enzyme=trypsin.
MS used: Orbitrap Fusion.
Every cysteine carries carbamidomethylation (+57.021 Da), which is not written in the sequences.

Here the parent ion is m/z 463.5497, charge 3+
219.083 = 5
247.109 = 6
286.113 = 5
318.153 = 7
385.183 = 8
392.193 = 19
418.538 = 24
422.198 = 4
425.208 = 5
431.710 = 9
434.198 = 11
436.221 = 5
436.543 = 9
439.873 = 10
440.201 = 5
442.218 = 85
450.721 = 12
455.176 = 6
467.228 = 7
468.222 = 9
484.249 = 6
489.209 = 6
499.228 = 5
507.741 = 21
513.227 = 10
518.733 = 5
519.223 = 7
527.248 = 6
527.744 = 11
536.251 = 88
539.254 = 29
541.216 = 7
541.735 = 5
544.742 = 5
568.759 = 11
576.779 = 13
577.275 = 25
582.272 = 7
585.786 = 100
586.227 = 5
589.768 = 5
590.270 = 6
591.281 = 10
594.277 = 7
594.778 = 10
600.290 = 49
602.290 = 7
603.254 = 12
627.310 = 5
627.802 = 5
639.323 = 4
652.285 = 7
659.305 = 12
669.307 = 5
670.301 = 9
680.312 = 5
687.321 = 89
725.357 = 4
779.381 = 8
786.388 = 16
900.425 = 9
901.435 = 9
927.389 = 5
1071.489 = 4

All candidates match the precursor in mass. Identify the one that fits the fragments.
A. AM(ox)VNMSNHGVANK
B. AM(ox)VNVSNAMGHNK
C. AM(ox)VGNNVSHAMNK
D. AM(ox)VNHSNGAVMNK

C, that is, AM(ox)VGNNVSHAMNK.

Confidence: 99%
Matched peaks:
y3 392.19
y5 600.29
y6 687.32
y7 786.39
y8 900.43
y8^2 450.72
y9^2 507.74
y10 1071.49
y10^2 536.25
y11^2 585.79
y12^2 659.31
y12^3 439.87
b2 219.08
b3 318.15
b5 489.21
b6 603.25
b10^2 499.23
y6-H2O 669.31
y6-NH3 670.30
y7-NH3^2 385.18
y10-H2O^2 527.25
y10-NH3^2 527.74
y11-H2O^2 576.78
y11-NH3^2 577.28
b6-CH4SO 539.25
b6-NH3 586.23
b8-CH4SO 725.36
parent-CH4SO^3 442.22
int M(ox)V 247.11
int GNN 286.11
y8 13C 901.44